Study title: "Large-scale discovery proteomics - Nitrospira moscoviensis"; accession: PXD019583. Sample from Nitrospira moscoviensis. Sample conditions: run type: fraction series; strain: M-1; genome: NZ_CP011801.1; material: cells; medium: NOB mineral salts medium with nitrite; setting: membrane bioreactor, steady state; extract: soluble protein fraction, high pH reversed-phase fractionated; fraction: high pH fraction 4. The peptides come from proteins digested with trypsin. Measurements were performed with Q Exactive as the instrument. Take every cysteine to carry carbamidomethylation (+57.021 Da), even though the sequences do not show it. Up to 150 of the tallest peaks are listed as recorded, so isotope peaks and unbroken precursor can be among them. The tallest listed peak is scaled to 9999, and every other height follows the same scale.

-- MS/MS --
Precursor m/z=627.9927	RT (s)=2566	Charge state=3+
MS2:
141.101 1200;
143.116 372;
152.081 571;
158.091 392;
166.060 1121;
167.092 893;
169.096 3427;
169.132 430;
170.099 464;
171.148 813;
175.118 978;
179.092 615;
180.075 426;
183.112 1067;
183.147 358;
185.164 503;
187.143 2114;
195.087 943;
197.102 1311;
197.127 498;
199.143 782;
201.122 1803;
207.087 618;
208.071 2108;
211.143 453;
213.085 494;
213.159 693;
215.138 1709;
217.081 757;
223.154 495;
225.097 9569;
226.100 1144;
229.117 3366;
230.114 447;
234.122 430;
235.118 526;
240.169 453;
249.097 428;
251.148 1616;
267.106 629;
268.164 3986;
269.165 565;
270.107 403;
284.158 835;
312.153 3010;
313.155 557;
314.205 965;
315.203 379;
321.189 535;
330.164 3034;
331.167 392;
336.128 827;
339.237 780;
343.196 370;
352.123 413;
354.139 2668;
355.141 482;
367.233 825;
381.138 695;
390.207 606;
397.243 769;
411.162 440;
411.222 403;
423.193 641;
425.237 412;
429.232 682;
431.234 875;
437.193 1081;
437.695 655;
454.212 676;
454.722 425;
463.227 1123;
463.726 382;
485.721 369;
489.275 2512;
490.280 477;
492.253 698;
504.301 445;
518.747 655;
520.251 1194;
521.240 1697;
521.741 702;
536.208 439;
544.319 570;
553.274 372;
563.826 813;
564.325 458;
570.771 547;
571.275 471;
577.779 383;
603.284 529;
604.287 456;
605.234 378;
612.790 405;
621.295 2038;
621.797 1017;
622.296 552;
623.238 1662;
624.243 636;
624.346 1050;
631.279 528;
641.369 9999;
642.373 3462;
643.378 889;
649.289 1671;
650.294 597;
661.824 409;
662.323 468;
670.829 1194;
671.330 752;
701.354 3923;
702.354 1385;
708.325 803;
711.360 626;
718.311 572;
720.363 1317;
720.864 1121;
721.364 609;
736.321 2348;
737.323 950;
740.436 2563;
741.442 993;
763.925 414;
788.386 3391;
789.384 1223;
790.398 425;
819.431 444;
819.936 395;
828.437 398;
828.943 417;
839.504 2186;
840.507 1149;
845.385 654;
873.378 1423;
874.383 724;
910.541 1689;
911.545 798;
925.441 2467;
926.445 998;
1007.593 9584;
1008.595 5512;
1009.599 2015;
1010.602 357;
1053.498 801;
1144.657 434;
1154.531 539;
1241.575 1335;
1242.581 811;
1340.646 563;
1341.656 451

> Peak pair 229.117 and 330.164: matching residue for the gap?
The step is 101.047; threonine (T) has residue mass 101.048 and matches it.

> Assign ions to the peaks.
175.118: y1, 390.207: y3, 489.275: y4, 701.354: y6, 788.386: y7, 925.441: y8, 463.227: y8++, 1053.498: y9, 577.779: y10++, 1241.575: y11, 621.295: y11++, 1340.646: y12, 670.829: y12++, 720.363: y13++, 229.117: b2, 330.164: b3, 158.091: y1-NH3, 518.747: y9-NH3++, 661.824: y12-H2O++, 711.360: y13-H2O++, 312.153: b3-H2O, 425.237: b4-H2O, 201.122: a2, 314.205: internal-TIV, 429.232: internal-DTIV, 313.155: b3-H2O iso1, 331.167: b3 iso1, 463.726: y8++ iso1, 490.280: y4 iso1, 621.797: y11++ iso1, 622.296: y11++ iso2, 662.323: y12-H2O++ iso1, 671.330: y12++ iso1, 702.354: y6 iso1, 720.864: y13++ iso1, 721.364: y13++ iso2, 789.384: y7 iso1, 926.445: y8 iso1, 1242.581: y11 iso1, 1341.656: y12 iso1

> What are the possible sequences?
IDTIVVSTQHSPDVTNR
Match confidence: 0.99
Probably mixed in: SHEGPDLHPAVVPLAQGR, 3+, precursor 627.33. Ions: 225.097: b2, 354.139: b3, 411.162: b4, 431.234: y4, 544.319: y5, 623.238: b6, 641.369: y6, 736.321: b7, 740.436: y7, 839.504: y8, 873.378: b8, 910.541: y9, 1007.593: y10, 1144.657: y11